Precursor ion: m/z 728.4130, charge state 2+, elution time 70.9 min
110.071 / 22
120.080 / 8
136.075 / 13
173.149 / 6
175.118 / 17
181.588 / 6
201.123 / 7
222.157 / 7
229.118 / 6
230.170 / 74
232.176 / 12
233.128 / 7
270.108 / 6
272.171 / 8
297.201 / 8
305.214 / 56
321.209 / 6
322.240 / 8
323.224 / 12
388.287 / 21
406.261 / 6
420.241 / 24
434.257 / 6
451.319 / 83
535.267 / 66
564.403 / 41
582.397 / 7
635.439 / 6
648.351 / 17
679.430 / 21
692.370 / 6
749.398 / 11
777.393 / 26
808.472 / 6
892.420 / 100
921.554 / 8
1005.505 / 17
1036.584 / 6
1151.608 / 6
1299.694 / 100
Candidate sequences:
1. (tmtpro)-DDLEDIK(tmtpro) (99%)
Molecular formula: C51[13C]14H108N10[15N]4O22 | Theoretical neutral mass: 1454.8114 Da | Error: +0.1 ppm | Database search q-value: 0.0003 | Species: Mus musculus
Explained peaks:
110.071 / 22 (?)
120.080 / 8 (?)
136.075 / 13 (?)
173.149 / 6 (?)
175.118 / 17 (?)
181.588 / 6 (?)
201.123 / 7 (int. DL-CO)
222.157 / 7 (?)
229.118 / 6 (int. DL)
230.170 / 74 (?)
232.176 / 12 (?)
233.128 / 7 (?)
270.108 / 6 (?)
272.171 / 8 (?)
297.201 / 8 (?)
305.214 / 56 (whole tag)
321.209 / 6 (?)
322.240 / 8 (?)
323.224 / 12 (?)
388.287 / 21 (?)
406.261 / 6 (?)
420.241 / 24 (b1)
434.257 / 6 (?)
451.319 / 83 (y1)
535.267 / 66 (b2)
564.403 / 41 (y2)
582.397 / 7 (?)
635.439 / 6 (?)
648.351 / 17 (b3)
679.430 / 21 (y3)
692.370 / 6 (?)
749.398 / 11 (a4)
777.393 / 26 (b4)
808.472 / 6 (y4)
892.420 / 100 (b5)
921.554 / 8 (y5)
1005.505 / 17 (b6)
1036.584 / 6 (y6)
1151.608 / 6 (?)
1299.694 / 100 (?)

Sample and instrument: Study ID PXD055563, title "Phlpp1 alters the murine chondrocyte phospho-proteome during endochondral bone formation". Organism of origin: Mus musculus. The sample: material: chondrocytes; extract: total protein (unenriched); fraction: 01. Digested with trypsin. Spectra from Orbitrap Fusion Lumos.